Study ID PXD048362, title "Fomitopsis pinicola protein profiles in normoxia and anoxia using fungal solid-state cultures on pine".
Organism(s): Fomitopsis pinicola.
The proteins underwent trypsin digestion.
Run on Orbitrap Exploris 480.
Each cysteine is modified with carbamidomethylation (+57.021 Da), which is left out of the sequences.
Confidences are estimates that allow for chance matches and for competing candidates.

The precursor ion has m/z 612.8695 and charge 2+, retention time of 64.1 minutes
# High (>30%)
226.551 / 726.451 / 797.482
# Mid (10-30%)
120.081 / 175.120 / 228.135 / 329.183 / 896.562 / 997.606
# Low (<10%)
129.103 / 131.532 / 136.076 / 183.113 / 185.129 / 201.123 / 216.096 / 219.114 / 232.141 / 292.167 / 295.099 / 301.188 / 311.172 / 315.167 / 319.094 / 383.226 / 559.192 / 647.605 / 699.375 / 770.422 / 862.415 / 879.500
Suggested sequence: LNTVAPLEVIR
How sure: almost certain, 99%
PTMs: none | Molecular formula: C55H97N15O16 | Intensity explained: 48% | Backbone bonds with an ion: 5 of 10 | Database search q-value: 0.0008 | Protein match: NAD-binding protein (FOMPIDRAFT_162706, S8DME1) | Residues: 113-123 | Precursor neutral mass: 1223.724 Da | Stretches of unproven order: L1-N2, P6-I10
Explained peaks: 175.120 y1, 726.451 y6, 797.482 y7, 896.562 y8, 997.606 y9, 228.135 b2, 329.183 b3, 311.172 b3-H2O, 301.188 a3, 183.113 internal TV-H2O, 201.123 internal TV, 315.167 internal NTV